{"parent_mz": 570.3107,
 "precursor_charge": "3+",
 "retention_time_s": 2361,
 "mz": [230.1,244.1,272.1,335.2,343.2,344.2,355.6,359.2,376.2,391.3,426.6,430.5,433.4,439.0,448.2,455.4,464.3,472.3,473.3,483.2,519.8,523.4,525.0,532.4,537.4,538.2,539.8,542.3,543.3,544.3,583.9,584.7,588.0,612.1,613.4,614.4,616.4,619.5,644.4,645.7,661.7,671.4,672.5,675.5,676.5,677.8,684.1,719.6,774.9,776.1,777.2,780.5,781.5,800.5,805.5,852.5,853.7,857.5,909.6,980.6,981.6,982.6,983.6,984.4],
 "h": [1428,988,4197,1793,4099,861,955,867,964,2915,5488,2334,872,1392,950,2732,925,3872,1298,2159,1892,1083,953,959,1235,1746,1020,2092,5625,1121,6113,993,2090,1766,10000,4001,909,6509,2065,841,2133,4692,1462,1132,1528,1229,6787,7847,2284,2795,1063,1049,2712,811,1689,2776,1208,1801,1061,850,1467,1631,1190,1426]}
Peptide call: (tmt)-QLAAPAAGEGAAEAPR, high, 99%
Modified residues: a TMT 6/10/11-plex tag on the N-terminus; Precursor mass error: -0.2 ppm; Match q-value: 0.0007; Organism: Pelagomonas calceolata; Measured neutral mass: 1707.910 Da
Labelled peaks: y2 (272.1), y3 (343.2), b8++ (455.4), y4 (472.3), y4 M+1 (473.3), b9++ (519.8), y5 (543.3), y5 M+1 (544.3), b11++ (583.9), b4 (613.4), y6 (614.4), b12++ (619.5), y7 (671.4), y7 M+1 (672.5), y15++ (676.5), b13++ (684.1), b14++ (719.6), b6 (781.5), y8 (800.5), b7 (852.5), b7 M+1 (853.7), y9 (857.5), b8 (909.6)

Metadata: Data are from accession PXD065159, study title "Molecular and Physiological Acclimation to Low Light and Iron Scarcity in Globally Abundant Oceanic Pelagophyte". The sample under study is from Pelagomonas calceolata. Sample details: strain: CCMP1756; material: cells; medium: Aquil synthetic seawater; mixed conditions: iron replete, deplete and resupply at high and low light, day and night, plus pooled reference; fraction: 3. Peptides were produced with trypsin as the protease. Measured on LTQ Orbitrap Velos (CID). Low-resolution MS/MS; allow 0.5 m/z on fragment masses.